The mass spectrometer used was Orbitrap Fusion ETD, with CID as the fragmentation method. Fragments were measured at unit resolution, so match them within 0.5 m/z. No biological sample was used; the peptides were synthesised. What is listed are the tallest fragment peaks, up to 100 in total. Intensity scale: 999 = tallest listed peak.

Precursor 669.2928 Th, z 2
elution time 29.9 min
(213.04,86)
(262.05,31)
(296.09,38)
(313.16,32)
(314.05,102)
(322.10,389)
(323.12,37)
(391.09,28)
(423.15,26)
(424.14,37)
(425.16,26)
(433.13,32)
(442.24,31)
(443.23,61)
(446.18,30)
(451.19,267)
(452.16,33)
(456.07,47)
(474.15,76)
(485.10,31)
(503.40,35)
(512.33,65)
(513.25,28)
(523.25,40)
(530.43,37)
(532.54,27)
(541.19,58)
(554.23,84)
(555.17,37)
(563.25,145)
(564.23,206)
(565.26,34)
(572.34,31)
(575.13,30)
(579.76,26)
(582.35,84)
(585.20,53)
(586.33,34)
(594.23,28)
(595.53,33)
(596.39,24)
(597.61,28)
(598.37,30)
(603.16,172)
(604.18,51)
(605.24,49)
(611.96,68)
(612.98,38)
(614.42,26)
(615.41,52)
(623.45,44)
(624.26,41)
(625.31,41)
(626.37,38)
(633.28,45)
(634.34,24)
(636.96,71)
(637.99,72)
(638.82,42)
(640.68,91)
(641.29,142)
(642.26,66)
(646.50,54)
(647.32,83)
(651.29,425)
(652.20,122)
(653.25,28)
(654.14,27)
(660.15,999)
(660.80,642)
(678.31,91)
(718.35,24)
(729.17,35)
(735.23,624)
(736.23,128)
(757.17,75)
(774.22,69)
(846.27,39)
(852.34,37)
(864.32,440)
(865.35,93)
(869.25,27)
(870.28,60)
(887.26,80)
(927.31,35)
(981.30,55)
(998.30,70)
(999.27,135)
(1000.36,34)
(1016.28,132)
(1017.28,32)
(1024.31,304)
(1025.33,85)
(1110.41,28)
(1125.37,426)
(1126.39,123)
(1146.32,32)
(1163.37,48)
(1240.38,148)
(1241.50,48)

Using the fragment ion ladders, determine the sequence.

A neutral mass of 1336.571 Da follows from the precursor at m/z 669.2928 with charge 2+.

The y ions, taken from the C-terminus, build up from water plus a proton (19.018):
y2 322.10: +303.08 = a gap (could be F + R, or M(+15.99) + R, in either order)
y3 451.19: +129.09 = E
y4 564.23: +113.04 = L/I
y5 678.31: +114.08 = N
y6 735.23: +56.92 = G
y7 864.32: +129.09 = E
y8 1024.31: +159.99 = C(+57.02)
y9 1125.37: +101.06 = T
y10 1240.38: +115.01 = D
How far from the last y ion to MH+? 97.20 = P

We read the b series from the N-terminus, starting from a proton (1.007):
b2 213.04: +212.03 = a gap (could be D + P, or L/I + V, in either order)
b3 314.05: +101.01 = T
b4 474.15: +160.10 = C(+57.02)
b5 603.16: +129.01 = E
b7 774.22: +171.06 = a gap (could be G + N, in either order)
b8 887.26: +113.04 = L/I
b9 1016.28: +129.02 = E
b10 1163.37: +147.09 = F
Subtract the last b ion from the whole peptide (MH+, less water): 156.20 = R

Peptide: PDTC(cam)EGNLEFR | calculated mass: 1336.572 Da. Telling L from I takes more than these masses.

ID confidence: 0.99
Annotation:
213.04: b2+
296.09: b3-H2O+
314.05: b3+
322.10: y2+
446.18: a4+
451.19: y3+
452.16: y3+ isotope
456.07: b4-H2O+
474.15: b4+
554.23: y9-H2O++
563.25: y9++
564.23: y4+
565.26: y4+ isotope
575.13: a5+
585.20: b5-H2O+
603.16: b5+
604.18: b5+ isotope
678.31: y5+
718.35: y6-NH3+
735.23: y6+
736.23: y6+ isotope
757.17: b7-NH3+
774.22: b7+
846.27: y7-H2O+
864.32: y7+
865.35: y7+ isotope
869.25: b8-H2O+
870.28: b8-NH3+
887.26: b8+
998.30: b9-H2O+
999.27: b9-NH3+
1000.36: b9-NH3+ isotope
1016.28: b9+
1017.28: b9+ isotope
1024.31: y8+
1025.33: y8+ isotope
1125.37: y9+
1126.39: y9+ isotope
1146.32: b10-NH3+
1163.37: b10+
1240.38: y10+
1241.50: y10+ isotope